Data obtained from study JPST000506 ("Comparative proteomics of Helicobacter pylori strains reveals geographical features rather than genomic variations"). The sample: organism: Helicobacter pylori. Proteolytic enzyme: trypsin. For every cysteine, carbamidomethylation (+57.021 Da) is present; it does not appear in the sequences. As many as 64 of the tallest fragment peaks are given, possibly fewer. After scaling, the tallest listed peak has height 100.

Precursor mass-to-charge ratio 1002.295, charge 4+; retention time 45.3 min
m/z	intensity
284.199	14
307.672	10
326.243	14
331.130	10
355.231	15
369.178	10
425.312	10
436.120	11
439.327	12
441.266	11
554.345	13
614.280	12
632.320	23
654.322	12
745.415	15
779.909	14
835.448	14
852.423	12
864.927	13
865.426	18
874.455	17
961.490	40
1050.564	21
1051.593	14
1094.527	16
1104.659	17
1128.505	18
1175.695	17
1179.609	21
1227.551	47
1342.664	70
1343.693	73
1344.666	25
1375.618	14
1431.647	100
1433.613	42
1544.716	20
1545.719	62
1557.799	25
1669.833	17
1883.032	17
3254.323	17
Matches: no confident match